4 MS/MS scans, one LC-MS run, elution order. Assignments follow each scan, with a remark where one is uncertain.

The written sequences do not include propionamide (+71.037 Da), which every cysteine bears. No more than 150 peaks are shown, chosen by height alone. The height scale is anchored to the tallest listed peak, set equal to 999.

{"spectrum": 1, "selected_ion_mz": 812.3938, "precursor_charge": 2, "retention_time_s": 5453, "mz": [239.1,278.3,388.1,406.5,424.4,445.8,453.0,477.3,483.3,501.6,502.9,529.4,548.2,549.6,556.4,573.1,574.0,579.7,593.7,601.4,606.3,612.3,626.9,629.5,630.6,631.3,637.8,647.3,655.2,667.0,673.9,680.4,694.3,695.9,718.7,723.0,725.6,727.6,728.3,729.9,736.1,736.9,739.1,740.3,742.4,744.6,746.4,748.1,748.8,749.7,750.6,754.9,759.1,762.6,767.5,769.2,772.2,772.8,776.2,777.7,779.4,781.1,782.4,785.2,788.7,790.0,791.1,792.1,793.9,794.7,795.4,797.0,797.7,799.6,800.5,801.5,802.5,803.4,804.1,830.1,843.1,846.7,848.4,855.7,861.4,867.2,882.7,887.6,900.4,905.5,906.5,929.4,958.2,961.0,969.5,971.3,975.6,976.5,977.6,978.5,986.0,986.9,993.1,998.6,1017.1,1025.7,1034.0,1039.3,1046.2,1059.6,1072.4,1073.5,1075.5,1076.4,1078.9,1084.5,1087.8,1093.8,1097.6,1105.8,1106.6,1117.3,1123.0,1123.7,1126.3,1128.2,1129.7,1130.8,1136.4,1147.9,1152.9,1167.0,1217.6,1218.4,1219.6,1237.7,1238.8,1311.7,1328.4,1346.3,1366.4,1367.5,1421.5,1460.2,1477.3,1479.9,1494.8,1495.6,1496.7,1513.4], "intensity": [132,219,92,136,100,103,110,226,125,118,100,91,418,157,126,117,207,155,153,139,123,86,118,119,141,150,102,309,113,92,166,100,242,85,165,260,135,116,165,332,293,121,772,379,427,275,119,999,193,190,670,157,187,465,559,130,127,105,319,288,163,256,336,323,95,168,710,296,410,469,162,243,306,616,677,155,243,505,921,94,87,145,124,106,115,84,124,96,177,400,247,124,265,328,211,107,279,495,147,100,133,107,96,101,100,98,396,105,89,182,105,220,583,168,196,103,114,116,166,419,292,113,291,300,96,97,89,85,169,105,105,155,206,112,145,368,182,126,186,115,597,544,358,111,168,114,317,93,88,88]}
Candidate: KQENFAEEVAAQMK as its M+1 isotope (confidence 0.60); KQ[+0.9840]ENFAEEVAAQMK (confidence 0.20); KQEN[+0.9840]FAEEVAAQMK (confidence 0.05)
Labelled peaks (top candidate): y13^2+ = 748.1; y12 = 1366.4; b9 = 1075.5; y12 M+1 = 1367.5; y9 = 976.5; y5 = 548.2; y8 = 905.5; y11 = 1237.7; y7 = 776.2; y13 = 1494.8; b5 or y6 = 647.3; y10 = 1123.7; y8 M+1 = 906.5; y4 = 477.3; y2 = 278.3; b11 = 1217.6; y11 M+1 = 1238.8; b9 M+1 = 1076.4; y9 M+1 = 977.6; b4-NH3 = 483.3; b5-H2O or y6-H2O = 629.5; y13 M+1 = 1495.6

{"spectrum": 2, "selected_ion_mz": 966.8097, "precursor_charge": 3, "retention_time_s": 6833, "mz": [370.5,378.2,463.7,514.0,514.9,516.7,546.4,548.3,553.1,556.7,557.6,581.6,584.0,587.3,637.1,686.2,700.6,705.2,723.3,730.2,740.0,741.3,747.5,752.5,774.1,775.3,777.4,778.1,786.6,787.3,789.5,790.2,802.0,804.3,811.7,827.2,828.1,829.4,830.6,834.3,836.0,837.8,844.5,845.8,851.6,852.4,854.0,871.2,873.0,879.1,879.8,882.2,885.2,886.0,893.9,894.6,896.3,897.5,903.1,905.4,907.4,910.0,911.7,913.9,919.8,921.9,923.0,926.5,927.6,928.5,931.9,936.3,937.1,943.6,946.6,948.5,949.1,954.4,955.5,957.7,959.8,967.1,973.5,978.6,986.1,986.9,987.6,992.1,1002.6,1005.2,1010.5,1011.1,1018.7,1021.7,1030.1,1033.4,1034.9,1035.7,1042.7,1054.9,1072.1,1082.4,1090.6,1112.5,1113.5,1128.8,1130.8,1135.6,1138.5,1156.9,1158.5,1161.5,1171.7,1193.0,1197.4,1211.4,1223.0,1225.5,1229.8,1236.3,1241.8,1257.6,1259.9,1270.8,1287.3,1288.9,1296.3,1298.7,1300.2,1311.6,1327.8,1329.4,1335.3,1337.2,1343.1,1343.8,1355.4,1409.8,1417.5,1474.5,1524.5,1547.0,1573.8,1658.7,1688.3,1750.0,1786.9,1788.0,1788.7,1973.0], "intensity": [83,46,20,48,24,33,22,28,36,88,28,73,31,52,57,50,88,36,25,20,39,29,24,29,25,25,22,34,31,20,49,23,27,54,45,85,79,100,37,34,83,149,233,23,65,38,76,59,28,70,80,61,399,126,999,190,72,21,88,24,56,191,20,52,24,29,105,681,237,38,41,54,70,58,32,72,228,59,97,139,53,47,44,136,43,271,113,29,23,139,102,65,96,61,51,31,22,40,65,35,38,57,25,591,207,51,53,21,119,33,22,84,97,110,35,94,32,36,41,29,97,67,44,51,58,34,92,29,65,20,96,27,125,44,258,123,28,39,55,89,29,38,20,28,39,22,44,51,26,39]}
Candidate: NVGGGPLYGHSALGEDYVWPELAVNGAR (confidence 0.90)
Labelled peaks: b18^2+ = 893.9; y9 = 926.5; y10 = 1112.5; b19^2+ = 986.9; y26^2+ = 1343.1; y9 M+1 = 927.6; b17^2+ = 844.5; y10 M+1 = 1113.5; y8 = 829.4; b24^2+ = 1241.8; y11 = 1211.4; y10^2+ = 556.7; y23^2+ = 1257.6; y6 = 587.3; b18 M+1 = 1788.0; b18 = 1786.9

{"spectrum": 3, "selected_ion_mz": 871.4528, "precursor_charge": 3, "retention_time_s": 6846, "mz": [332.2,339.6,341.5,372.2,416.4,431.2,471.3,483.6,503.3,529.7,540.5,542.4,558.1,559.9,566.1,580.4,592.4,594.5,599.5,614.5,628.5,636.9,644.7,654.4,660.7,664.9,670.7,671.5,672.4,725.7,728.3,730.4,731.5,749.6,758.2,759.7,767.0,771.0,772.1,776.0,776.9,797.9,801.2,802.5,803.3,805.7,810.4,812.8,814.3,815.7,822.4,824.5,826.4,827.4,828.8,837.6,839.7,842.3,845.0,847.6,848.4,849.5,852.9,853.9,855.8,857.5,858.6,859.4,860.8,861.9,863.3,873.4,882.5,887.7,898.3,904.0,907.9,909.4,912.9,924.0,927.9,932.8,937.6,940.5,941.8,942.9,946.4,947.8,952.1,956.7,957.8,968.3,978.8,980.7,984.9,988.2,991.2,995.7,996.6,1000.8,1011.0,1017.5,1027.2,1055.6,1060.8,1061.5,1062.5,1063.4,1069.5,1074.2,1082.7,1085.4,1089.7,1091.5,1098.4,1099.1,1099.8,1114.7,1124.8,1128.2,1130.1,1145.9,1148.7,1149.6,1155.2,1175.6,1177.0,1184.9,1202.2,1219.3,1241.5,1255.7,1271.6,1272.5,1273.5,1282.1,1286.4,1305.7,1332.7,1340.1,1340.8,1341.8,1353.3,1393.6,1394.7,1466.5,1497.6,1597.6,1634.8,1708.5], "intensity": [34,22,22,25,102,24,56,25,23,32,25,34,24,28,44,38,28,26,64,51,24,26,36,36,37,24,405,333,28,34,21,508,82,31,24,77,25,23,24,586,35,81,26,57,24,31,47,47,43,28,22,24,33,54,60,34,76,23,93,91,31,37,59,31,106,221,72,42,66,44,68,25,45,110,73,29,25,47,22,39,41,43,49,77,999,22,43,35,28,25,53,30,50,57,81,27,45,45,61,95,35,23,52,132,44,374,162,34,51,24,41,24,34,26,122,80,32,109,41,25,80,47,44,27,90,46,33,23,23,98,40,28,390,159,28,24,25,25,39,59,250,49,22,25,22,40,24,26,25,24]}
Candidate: MKGWQVPAYPLPENLQDDIIQR as its M+1 isotope (confidence 0.70); MKGWQ[+0.9840]VPAYPLPENLQDDIIQR (confidence 0.10); none of these (confidence 0.20)
A deamidated peptide is hard to tell from a heavier isotope of the unmodified one.
Labelled peaks (top candidate): y16^2+ = 941.8; y13^2+ = 776.0; b6 = 730.4; y11^2+ = 670.7; b11 = 1271.6; b9 = 1061.5; y11 = 1340.8; y14^2+ = 857.5; b9 M+1 = 1062.5; b11 M+1 = 1272.5; b19^2+ = 1098.4; y7 = 887.7; y9 = 1114.7; y3 = 416.4; b21^2+ = 1219.3; y8 = 1000.8; b20^2+ = 1155.2; b6 M+1 = 731.5; b17^2+ = 984.9; b14-H2O^2+ or b14-NH3^2+ = 797.9; y11 M+1 = 1341.8; b4 = 503.3

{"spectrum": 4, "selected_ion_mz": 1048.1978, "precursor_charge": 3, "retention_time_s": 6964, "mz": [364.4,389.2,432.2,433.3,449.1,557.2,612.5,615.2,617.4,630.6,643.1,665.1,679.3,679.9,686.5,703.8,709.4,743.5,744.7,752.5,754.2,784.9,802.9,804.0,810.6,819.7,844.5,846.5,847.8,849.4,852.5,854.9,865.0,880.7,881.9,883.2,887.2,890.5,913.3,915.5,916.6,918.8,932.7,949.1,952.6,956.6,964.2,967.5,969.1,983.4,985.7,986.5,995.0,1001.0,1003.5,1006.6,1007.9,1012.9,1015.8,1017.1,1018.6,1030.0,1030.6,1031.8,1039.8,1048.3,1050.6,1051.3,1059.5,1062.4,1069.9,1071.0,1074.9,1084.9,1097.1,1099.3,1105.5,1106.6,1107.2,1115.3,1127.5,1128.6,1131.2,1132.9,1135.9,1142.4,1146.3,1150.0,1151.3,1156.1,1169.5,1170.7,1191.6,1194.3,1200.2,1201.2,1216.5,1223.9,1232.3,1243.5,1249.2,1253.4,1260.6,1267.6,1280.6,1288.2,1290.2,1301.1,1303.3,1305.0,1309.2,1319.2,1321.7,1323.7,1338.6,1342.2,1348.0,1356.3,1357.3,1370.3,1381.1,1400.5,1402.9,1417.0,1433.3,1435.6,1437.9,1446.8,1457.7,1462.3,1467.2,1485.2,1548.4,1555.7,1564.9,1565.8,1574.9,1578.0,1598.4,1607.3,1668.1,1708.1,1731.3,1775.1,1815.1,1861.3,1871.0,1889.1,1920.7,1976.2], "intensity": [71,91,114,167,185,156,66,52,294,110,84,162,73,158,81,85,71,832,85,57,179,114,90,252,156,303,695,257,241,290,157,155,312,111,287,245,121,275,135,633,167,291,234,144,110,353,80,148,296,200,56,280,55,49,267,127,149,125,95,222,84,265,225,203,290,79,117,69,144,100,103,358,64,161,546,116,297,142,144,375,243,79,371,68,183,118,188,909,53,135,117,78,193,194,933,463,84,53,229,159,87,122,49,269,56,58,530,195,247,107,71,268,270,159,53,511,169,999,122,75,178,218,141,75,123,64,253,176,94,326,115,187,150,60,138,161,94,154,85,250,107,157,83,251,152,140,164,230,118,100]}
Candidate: GEKITTIFINN[+0.9840]GIYGMTGGQMAPTTLPGMK (confidence 0.60); GEKITTIFIN[+0.9840]NGIYGMTGGQMAPTTLPGMK (confidence 0.25); none of these (confidence 0.15)
The doubt is over which residue is modified.
Labelled peaks (top candidate): b26^2+ = 1356.3; b22^2+ = 1150.0; b7 = 743.5; y8 = 844.5; y9 = 915.5; y21^2+ = 1071.0; b18^2+ = 956.6; y28^3+ or b9-NH3 = 986.5; b8 = 890.5; b9 = 1003.5; y9 M+1 = 916.6; b14 = 1565.8; y16 = 1578.0; b13 = 1402.9; b28^2+ = 1433.3; y4 = 432.2; b24^2+ = 1249.2; b7 M+1 = 744.7; b6-H2O = 612.5

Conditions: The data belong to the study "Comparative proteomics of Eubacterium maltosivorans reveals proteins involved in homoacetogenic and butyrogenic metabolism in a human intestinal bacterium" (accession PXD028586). The sample is from Eubacterium maltosivorans. Eubacterium maltosivorans, a human intestinal acetogen, was grown on lactate plus acetate, on H2/CO2, or on glucose to find proteins involved in lactate use and in the Wood-Ljungdahl pathway. Cell proteomes from each growth condition (three biological replicates each) were compared. Experimental condition: material: cells; time: late exponential phase. The protease here was trypsin. Acquisition details: instrument LTQ Orbitrap, fragmentation CID. MS2 resolution: low (0.5 m/z tolerance).